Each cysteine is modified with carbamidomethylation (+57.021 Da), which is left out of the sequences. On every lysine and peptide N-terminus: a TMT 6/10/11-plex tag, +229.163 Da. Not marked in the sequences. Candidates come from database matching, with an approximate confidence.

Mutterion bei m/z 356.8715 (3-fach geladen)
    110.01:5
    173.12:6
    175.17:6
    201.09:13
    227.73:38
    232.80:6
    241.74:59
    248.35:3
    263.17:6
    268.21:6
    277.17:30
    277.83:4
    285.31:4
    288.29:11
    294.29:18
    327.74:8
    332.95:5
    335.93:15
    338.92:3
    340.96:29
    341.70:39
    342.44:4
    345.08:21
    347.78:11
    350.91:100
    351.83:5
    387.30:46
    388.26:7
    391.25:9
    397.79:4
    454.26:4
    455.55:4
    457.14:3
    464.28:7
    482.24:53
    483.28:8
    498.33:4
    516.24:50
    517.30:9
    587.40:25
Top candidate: DHAEVLR, probability 0.99
Error: +0.0 ppm | Explained intensity: 74% | Bond coverage: 6 of 6 | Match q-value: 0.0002 | From protein: Ornithine cyclodeaminase (PAPYR_8564, A0ABQ8UAD1) | Location: 173-179 | Protein's organism: Paratrimastix pyriformis
Assigned peaks: y1+ = 175.17, y2+ = 288.29, y3+ = 387.30, y4+ = 516.24, y5+ = 587.40, y5++ = 294.29, b1+ = 345.08, b2+ = 482.24, b2++ = 241.74, b3++ = 277.17, b4++ = 341.70, b5++ = 391.25, y4-H2O+ = 498.33, b2-H2O+ = 464.28, a2+ = 454.26, p-H2O+++ = 350.91, imm H = 110.01, y3+ 13C = 388.26, b2+ 13C = 483.28, y4+ 13C = 517.30

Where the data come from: The material is from Paratrimastix pyriformis. The sample: material: cells; tmt channels: differential centrifugation subcellular fractions (LOPIT). enzyme=trypsin. Instrument: Orbitrap Fusion; fragmentation: CID. Fragment m/z values are accurate only to about 0.5.